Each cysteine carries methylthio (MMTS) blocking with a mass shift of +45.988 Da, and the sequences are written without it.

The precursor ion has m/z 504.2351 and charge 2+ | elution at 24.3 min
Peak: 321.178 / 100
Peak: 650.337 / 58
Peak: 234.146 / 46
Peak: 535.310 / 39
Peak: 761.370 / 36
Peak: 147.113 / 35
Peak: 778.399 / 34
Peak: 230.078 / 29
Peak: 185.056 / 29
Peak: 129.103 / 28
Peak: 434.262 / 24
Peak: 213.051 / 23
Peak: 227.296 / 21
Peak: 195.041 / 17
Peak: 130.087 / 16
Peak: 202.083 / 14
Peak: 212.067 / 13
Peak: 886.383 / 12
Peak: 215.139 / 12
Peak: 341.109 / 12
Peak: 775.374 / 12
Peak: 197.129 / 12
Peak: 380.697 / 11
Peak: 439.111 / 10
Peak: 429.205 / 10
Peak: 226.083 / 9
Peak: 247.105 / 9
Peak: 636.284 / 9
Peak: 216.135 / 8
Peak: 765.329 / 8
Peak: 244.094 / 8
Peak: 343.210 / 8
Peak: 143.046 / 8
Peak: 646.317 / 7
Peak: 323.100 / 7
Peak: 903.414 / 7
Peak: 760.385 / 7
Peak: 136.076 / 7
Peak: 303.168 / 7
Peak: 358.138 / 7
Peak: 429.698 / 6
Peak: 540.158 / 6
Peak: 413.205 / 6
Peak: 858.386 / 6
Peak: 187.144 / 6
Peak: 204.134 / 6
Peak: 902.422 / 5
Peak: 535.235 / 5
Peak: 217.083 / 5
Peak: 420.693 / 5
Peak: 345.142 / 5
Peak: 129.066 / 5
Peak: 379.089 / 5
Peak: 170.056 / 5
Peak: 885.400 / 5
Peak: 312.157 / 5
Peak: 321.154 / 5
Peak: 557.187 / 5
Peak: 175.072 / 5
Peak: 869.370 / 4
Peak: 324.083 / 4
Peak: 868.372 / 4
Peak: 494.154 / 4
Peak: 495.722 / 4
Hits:
- DNQDTISSK, high
PTMs: none
Calculated mass: 1006.4567 Da
Precursor error: -1.1 ppm
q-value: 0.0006
From protein: Albumin (ALB, P02769)
Residues: 289-297
Protein's organism: Bos taurus
Termini: one end was not made by the enzyme
Stretches of unproven order: D1-N2
What each peak is:
129.103 → y1-H2O
130.087 → y1-NH3
147.113 → y1
175.072 → int(SS)
187.144 → int(TI-CO)
197.129 → int(TI-H2O)
202.083 → a2
212.067 → b2-H2O
213.051 → b2-NH3
215.139 → int(TI)
216.135 → y2-H2O
217.083 → int(DT)
230.078 → b2
234.146 → y2
244.094 → int(QD)
303.168 → y3-H2O
321.178 → y3
341.109 → b3-NH3
345.142 → int(QDT)
358.138 → b3
380.697 → y7-H2O++
434.262 → y4
495.722 → parent-NH3++
535.310 → y5
557.187 → b5-NH3
650.337 → y6
760.385 → y7-H2O
761.370 → y7-NH3
778.399 → y7

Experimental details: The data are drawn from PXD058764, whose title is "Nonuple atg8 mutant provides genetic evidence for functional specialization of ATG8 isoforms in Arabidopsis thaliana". Derived from Arabidopsis thaliana. The sample: strain: Col-0; material: seedlings, 7-day-old; extract: streptavidin pull-down of biotinylated proteins, on-bead trypsin digest. Protein digestion was performed with trypsin. The instrument was Orbitrap Exploris 480, and the fragmentation method was HCD.